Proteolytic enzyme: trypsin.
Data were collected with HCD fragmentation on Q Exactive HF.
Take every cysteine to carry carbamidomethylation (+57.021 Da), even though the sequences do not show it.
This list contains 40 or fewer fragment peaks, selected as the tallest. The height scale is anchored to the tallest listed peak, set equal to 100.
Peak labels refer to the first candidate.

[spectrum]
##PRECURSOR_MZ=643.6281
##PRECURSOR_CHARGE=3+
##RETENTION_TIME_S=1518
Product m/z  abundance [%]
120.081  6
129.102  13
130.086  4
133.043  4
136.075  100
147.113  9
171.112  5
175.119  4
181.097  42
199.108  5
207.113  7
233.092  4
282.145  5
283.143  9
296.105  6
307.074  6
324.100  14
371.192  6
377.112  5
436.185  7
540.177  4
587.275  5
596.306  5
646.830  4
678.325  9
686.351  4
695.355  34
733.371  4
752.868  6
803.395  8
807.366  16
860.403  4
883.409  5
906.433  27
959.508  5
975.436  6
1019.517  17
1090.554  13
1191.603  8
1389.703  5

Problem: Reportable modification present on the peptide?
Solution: No, there is none to report.

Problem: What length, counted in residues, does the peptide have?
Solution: 16 amino acid residues.

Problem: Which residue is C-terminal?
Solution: It is lysine (K).

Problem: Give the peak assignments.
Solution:
y1	147.113
y3	436.185
y5	678.325
y6	807.366
y7	906.433
y8	1019.517
y9	1090.554
y10	1191.603
y10(2+)	596.306
y11(2+)	646.830
y12	1389.703
y12(2+)	695.355
y13(2+)	752.868
y14(2+)	803.395
y15(2+)	883.409
b2	324.100
b4	540.177
y1-18	129.102
y1-17	130.086
y12-18(2+)	686.351
a2	296.105
internal-PT-28	171.112
internal-PT-18	181.097
internal-PT	199.108
internal-PTTA	371.192
internal-CTD	377.112
immonium C(cam)	133.043
immonium Y	136.075

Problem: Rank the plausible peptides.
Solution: YCTDPTTAIVENKCEK
Chance of being right: 99%
Not ruled out: none

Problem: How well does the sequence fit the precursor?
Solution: Calculation gives m/z 643.6291, hence an error of -1.6 ppm.

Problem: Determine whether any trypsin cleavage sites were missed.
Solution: 1 skipped, after K13.

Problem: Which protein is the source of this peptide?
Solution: Glycoprotein 2 (GP2, A0A8D1DW76), residues 170 to 185; the same sequence is also encoded elsewhere (other genes: 2).